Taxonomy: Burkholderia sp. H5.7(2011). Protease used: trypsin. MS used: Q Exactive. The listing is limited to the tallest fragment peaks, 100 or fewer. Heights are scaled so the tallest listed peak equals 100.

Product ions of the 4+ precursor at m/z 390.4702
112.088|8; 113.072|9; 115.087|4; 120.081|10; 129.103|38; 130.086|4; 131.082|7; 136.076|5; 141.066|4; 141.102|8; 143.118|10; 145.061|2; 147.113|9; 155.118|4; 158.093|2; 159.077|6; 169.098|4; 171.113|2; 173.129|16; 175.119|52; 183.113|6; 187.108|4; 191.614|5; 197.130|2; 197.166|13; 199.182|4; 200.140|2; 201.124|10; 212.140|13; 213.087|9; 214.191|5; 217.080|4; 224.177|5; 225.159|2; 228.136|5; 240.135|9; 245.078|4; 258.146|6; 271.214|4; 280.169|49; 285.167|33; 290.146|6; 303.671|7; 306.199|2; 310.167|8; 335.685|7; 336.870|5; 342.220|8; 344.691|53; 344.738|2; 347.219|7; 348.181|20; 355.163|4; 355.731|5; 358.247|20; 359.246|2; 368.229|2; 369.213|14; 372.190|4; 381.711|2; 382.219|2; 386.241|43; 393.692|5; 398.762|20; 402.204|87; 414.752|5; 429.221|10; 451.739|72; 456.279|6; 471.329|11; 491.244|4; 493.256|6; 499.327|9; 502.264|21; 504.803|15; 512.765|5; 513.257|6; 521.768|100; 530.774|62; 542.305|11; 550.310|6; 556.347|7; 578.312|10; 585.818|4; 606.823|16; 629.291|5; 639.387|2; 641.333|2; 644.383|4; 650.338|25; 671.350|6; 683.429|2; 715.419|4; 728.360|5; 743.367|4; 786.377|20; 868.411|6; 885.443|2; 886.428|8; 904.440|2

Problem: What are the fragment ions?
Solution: y1 +R 175.12, y2 +D 290.15, y4^2+ +IR 280.17, y5^2+ +E 344.69, y6^2+ +D 402.20, y7^2+ +V 451.74, y8^2+ +T 502.26, y9^2+ +G 530.77, b4 386.24, b5 +L 499.33, b6 +G 556.35, y1-NH3 158.09, y3-NH3 429.22, y4-NH3 542.31, y5-NH3 671.35, y5-H2O^2+ 335.69, y6-NH3 786.38, y6-NH3^2+ 393.69, y7-NH3 885.44, y8-H2O^2+ 493.26, y9-H2O^2+ 521.77, y10-H2O^2+ 578.31, y11-H2O^2+ 606.82, y12-H2O^2+ 650.34, b2-H2O 224.18, b2-NH3 225.16, b4-H2O 368.23, b4-NH3 369.21, b7-H2O 639.39, a2 214.19, a4 358.25, a5 471.33, internal GT-CO 131.08, internal GT-H2O 141.07, internal GL-CO 143.12, internal SG 145.06, internal GT 159.08, internal GL 171.11, internal IS-CO 173.13, internal IS-H2O 183.11, internal IS 201.12, internal GLG 228.14, internal ISG-H2O 240.14, internal DE 245.08, internal ISG 258.15, Imm-R-NH3 112.09

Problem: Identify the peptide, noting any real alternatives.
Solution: KISGLGTVDEIRDR - 0.99